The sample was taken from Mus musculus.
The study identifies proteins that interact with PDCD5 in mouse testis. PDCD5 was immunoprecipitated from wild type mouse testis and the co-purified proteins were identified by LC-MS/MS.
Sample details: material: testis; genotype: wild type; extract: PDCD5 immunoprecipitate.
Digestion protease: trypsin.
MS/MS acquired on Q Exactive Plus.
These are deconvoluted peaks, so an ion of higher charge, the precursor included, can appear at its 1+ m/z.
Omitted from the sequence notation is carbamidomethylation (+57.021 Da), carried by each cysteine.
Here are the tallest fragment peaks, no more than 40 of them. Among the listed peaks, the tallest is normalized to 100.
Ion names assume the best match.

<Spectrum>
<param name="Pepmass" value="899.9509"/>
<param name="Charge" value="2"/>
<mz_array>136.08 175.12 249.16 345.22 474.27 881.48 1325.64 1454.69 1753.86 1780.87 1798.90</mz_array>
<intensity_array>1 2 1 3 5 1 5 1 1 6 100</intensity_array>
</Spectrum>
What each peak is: 175.12 y1+ +R; 345.22 y3+ +LG; 474.27 y4+ +E; 1325.64 b11+; 1454.69 b12+ +E; 249.16 a2+; 1798.90 precursor+; 136.08 imm. Y
Match: YINENLIINTDELGR plus a sodium ion in place of a proton (+21.982 Da), site not determined - 0.40
Measured neutral mass: 1797.887 Da